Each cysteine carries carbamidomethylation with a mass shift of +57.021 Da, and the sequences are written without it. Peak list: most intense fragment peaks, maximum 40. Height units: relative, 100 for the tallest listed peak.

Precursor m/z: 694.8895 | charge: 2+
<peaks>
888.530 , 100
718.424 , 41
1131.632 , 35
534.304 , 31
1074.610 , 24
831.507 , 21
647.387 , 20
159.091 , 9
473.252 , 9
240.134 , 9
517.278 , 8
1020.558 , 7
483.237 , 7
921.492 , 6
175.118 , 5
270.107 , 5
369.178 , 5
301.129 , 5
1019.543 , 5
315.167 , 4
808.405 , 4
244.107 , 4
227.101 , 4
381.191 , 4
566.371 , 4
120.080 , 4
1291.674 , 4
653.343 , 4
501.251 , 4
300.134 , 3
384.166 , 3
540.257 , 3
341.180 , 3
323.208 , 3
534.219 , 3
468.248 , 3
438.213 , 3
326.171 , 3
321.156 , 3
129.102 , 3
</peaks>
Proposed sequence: GTVGWGLALPVYR
Probability correct: 99%
Elemental formula: C66H101N17O16
Matched intensity: 82%
Bonds covered: 8 of 12
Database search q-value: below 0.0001
Source protein: Bacterial surface antigen (D15) domain-containing protein (TGME49_205570, A0A125YGM2)
Stretches of unproven order: G1-V3, P10-Y12
Interpreted peaks:
159.091 → W immonium
175.118 → y1
240.134 → b3-H2O
244.107 → int. GW
301.129 → int. GWG
315.167 → b4
321.156 → y2-NH3
473.252 → a5
483.237 → b5-H2O
501.251 → b5
517.278 → y4-NH3
534.304 → y4
540.257 → b6-H2O
647.387 → y5
653.343 → b7-H2O
718.424 → y6
831.507 → y7
888.530 → y8
1074.610 → y9
1131.632 → y10

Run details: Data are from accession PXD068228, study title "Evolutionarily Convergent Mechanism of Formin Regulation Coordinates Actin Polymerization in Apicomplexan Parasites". Sample from Toxoplasma gondii ME49. Experimental condition: strain: ME49; extract: in-gel tryptic digest. Enzyme: trypsin. MS used: Orbitrap Eclipse.